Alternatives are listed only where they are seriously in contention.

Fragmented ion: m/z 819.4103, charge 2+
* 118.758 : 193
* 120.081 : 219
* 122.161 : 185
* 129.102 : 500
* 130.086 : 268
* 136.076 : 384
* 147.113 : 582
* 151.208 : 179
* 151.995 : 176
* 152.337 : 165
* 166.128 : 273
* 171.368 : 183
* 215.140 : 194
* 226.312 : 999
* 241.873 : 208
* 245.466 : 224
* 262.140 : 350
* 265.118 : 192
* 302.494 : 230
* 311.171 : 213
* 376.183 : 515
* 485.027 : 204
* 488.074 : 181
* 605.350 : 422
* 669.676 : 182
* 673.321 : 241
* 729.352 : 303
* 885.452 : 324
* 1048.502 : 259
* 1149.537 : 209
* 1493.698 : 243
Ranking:
1. [+57.0215]-LRTEGDGVYTLNDK, probability 0.45
2. LRTE[+57.0215]GDGVYTLNDK, probability 0.10
3. LRTEGD[+57.0215]GVYTLNDK, probability 0.05
The site of the modification is ambiguous.
Ion assignments for the first candidate:
- 147.113: y1
- 376.183: y3
- 129.102: y1-H2O
- 136.076: imm. Y
- 262.140: y2
- 885.452: b8
- 729.352: b6
- 130.086: y1-NH3
- 1048.502: b9

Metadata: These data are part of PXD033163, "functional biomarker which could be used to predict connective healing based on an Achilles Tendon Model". Source organism: Homo sapiens. Tendon biopsies from patients with acute Achilles tendon rupture taken during surgical repair were profiled by label-free proteomics to find proteins prognostic of good versus poor 1-year patient-reported and functional outcome. The candidate eEF2 was then studied by gene silencing in fibroblasts. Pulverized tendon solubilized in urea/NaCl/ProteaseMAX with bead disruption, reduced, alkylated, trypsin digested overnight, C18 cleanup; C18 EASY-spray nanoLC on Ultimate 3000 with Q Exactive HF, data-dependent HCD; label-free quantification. Sample conditions: material: Achilles tendon biopsy; clinical group: acute Achilles tendon rupture; method: C18 nanoLC, Q Exactive HF, data-dependent HCD. Peptides were produced with trypsin as the protease. Fragmented using HCD.